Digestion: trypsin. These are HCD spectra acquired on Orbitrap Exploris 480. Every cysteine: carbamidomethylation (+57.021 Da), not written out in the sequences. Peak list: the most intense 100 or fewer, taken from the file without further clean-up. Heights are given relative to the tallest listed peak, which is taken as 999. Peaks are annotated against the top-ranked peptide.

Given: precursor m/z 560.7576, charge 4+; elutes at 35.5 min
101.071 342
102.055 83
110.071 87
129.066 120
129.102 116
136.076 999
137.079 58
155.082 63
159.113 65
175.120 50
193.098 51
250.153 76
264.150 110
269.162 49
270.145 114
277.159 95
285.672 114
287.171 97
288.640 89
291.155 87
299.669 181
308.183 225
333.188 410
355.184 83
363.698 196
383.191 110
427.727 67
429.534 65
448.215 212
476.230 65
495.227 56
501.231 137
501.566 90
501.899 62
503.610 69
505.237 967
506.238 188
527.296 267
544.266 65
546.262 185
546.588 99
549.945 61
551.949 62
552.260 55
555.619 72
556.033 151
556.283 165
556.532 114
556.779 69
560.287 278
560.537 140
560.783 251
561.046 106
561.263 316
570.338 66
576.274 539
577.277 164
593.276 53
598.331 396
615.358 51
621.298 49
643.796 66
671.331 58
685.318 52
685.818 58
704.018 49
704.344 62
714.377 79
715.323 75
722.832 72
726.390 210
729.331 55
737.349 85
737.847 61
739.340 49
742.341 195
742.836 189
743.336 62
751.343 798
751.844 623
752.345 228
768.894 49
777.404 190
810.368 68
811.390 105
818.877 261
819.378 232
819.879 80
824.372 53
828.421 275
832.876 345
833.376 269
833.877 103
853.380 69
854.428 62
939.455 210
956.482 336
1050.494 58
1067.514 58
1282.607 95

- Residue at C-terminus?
  Residue: arginine (R).

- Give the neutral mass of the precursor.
  2239.001 Da, the result of (m/z minus 1.00728) times 4.

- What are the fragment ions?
  immonium Q 101.071
immonium H 110.071
int AG 129.066
immonium Y 136.076
immonium Y M+1 137.079
b2+ 155.082
y1+ 175.120
b3-H2O+ 250.153
y6++ 288.640
y3+ 333.188
b4+ 383.191
b12+++ 429.534
y4+ 448.215
b15+++ 501.231
b15+++ M+1 501.566
b15+++ M+2 501.899
y5+ 505.237
y5+ M+1 506.238
y6+ 576.274
y6+ M+1 577.277
b11++ 593.276
b6+ 621.298
b12++ 643.796
b13-H2O++ 685.318
b13-H2O++ M+1 685.818
b14++ 722.832
y7+ 739.340
b15-H2O++ 742.341
b15-H2O++ M+1 742.836
b15-H2O++ M+2 743.336
b15++ 751.343
b15++ M+1 751.844
b15++ M+2 752.345
y16++ 810.368
b16++ 832.876
b16++ M+1 833.376
b16++ M+2 833.877
y9+ 853.380

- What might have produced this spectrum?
  1. PGIDTHNQQHGTTGGYAGDTGR (0.99)

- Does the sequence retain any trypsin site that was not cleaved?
  There are none.